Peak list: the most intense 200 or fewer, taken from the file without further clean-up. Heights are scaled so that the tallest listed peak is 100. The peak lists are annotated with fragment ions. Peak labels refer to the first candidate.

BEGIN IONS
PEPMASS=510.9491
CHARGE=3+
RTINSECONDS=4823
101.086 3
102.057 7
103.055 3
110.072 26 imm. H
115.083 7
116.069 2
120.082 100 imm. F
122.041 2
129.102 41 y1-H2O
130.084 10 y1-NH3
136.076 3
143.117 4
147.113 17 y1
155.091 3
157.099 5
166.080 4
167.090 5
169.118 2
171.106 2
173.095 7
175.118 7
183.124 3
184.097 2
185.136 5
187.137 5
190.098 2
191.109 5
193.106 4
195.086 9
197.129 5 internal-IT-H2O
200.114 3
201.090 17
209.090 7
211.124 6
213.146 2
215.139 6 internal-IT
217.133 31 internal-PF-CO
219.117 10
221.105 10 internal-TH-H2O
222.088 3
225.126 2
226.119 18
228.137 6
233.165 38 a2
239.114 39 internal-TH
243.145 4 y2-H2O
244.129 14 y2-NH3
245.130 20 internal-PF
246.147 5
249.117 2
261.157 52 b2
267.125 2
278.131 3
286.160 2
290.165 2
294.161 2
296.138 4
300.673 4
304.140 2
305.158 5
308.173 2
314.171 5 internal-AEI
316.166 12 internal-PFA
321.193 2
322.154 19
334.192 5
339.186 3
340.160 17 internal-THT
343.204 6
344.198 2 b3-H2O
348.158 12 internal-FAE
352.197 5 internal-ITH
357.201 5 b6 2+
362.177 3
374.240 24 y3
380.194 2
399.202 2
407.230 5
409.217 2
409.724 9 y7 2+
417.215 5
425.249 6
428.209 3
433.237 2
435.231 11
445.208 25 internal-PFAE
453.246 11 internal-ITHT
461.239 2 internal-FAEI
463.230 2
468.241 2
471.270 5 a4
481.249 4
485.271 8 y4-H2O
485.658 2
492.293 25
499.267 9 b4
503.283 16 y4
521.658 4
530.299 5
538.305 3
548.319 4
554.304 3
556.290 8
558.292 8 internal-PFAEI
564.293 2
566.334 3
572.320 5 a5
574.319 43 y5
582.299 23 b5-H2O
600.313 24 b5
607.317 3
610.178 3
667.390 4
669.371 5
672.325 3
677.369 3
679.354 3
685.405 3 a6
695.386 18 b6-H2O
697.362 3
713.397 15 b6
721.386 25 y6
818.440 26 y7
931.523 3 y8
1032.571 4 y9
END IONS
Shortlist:
1. FITHTLPFAEINK, near certain, 99%
Error: +0.8 ppm | Intensity explained: 67% | Bonds covered: 9 of 12 | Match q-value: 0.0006

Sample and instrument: Material from Solanum tuberosum was analysed. The study compares tuber proteomes of potato cultivars and diploid Solanum hybrid clones that are highly resistant or susceptible to the soft-rot bacterium Dickeya solani. Tubers were wounded and inoculated with bacteria, mock-inoculated with water, or left intact, and sampled 8 hours later for label-free proteomics. Sample details: material: tuber tissue. For digestion, trypsin was used. The mass spectrometer was Q Exactive.